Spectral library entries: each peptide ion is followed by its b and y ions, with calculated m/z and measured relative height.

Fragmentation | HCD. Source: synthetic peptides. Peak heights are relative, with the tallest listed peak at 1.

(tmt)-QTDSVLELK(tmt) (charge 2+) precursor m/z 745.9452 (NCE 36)
358.229 | 0.56 (b1)
376.276 | 0.64 (y1)
459.276 | 0.16 (b2)
489.360 | 0.61 (y2)
574.303 | 1.00 (b3)
618.402 | 0.34 (y3)
661.335 | 0.30 (b4)
731.486 | 0.46 (y4)
760.404 | 0.48 (b5)
830.555 | 0.13 (y5)
873.488 | 0.38 (b6)
917.587 | 0.60 (y6)
1002.531 | 0.65 (b7)
1032.614 | 0.16 (y7)
1115.615 | 0.29 (b8)
1133.661 | 0.45 (y8)

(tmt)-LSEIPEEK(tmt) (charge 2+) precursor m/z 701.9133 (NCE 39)
343.254 | 0.33 (b1)
376.276 | 0.34 (y1)
430.286 | 0.19 (b2)
505.318 | 0.21 (y2)
559.329 | 1.00 (b3)
634.361 | 0.06 (y3)
672.413 | 0.40 (b4)
731.414 | 0.93 (y4)
844.498 | 0.10 (y5)
898.508 | 0.04 (b6)
973.540 | 0.03 (y6)
1027.551 | 0.03 (b7)
1060.572 | 0.10 (y7)

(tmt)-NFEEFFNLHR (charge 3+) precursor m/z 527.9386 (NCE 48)
175.119 | 0.74 (y1)
312.178 | 0.25 (y2)
344.213 | 1.00 (b1)
425.262 | 0.21 (y3)
491.282 | 0.69 (b2)
539.305 | 0.27 (y4)
620.324 | 0.74 (b3)
686.373 | 0.17 (y5)
749.367 | 0.59 (b4)
833.442 | 0.04 (y6)
896.435 | 0.06 (b5)

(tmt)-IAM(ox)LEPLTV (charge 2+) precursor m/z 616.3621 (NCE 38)
118.086 | 0.06 (y1)
219.134 | 0.51 (y2)
332.218 | 0.02 (y3)
343.254 | 0.18 (b1)
414.291 | 0.31 (b2)
429.271 | 0.15 (y4)
561.327 | 0.72 (b3)
674.411 | 0.55 (b4)
803.453 | 1.00 (b5)
900.506 | 0.05 (b6)
1013.590 | 0.07 (b7)

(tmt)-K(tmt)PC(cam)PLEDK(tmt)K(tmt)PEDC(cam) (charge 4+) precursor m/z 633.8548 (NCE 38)
179.048 | 0.18 (y1)
294.075 | 0.08 (y2)
294.218 | 1.00 (b1^2)
342.744 | 0.06 (b2^2)
422.759 | 0.37 (b3^2)
471.286 | 0.03 (b4^2)
520.171 | 0.24 (y4)
527.828 | 0.15 (b5^2)
552.663 | 0.04 (b8^3)
587.428 | 0.41 (b1)
592.349 | 0.11 (b6^2)
617.847 | 0.52 (y6^2)
649.863 | 0.30 (b7^2)
671.749 | 0.05 (b9^3)
675.360 | 0.10 (y7^2)
739.882 | 0.08 (y8^2)
796.424 | 0.04 (y9^2)
828.492 | 0.04 (b8^2)
844.950 | 0.32 (y10^2)
877.429 | 0.07 (y5)
924.965 | 0.06 (y11^2)
973.492 | 0.34 (y12^2)
1183.691 | 0.02 (b6)
1234.687 | 0.02 (y6)
1298.718 | 0.02 (b7)
1349.714 | 0.02 (y7)

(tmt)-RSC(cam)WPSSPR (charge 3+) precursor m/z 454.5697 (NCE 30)
175.119 | 0.27 (y1)
193.639 | 0.06 (b1^2)
237.155 | 0.03 (b2^2)
272.148 | 0.21 (y5^2)
272.172 | 0.04 (y2)
317.171 | 0.16 (b3^2)
359.204 | 0.07 (y3)
365.188 | 0.02 (y6^2)
410.210 | 0.17 (b4^2)
446.236 | 0.28 (y4)
458.737 | 0.06 (b5^2)
473.303 | 0.06 (b2)
502.253 | 0.14 (b6^2)
543.289 | 1.00 (y5)
545.769 | 0.46 (b7^2)
633.334 | 0.05 (b3)
729.368 | 0.11 (y6)
889.398 | 0.04 (y7)
976.431 | 0.04 (y8)

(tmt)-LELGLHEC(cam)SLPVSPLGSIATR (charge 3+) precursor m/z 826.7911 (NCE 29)
175.119 | 0.03 (y1)
343.254 | 0.02 (b1)
347.204 | 0.01 (y3)
446.776 | 0.19 (b6^2)
451.259 | 0.02 (y9^2)
472.297 | 0.03 (b2)
511.298 | 0.26 (b7^2)
549.319 | 0.04 (y11^2)
585.381 | 0.02 (b3)
591.313 | 0.24 (b8^2)
604.341 | 0.04 (y6)
634.829 | 0.27 (b9^2)
642.402 | 0.08 (b4)
691.371 | 0.14 (b10^2)
717.425 | 0.02 (y7)
739.897 | 0.03 (b11^2)
755.486 | 0.22 (b5)
789.432 | 0.03 (b12^2)
814.478 | 0.20 (y8)
832.948 | 0.03 (b13^2)
862.443 | 0.01 (y16^2)
892.545 | 0.06 (b6)
901.510 | 0.19 (y9)
1000.579 | 0.08 (y10)
1021.588 | 0.03 (b7)
1097.631 | 1.00 (y11)
1181.619 | 0.01 (b8)
1210.715 | 0.06 (y12)
1268.651 | 0.01 (b9)
1297.747 | 0.07 (y13)
1381.735 | 0.05 (b10)
1457.778 | 0.07 (y14)
1586.821 | 0.03 (y15)

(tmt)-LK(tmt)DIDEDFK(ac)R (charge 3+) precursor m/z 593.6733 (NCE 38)
175.119 | 0.48 (y1)
343.254 | 0.13 (b1)
345.224 | 0.05 (y2)
350.760 | 0.07 (b2^2)
408.273 | 1.00 (b3^2)
464.815 | 0.07 (b4^2)
492.293 | 0.63 (y3)
522.329 | 0.46 (b5^2)
586.850 | 0.11 (b6^2)
607.320 | 0.11 (y4)
644.363 | 0.83 (b7^2)
717.898 | 0.12 (b8^2)
718.883 | 0.14 (y9^2)
736.362 | 0.35 (y5)
851.389 | 0.10 (y6)
964.473 | 0.23 (y7)
1079.500 | 0.07 (y8)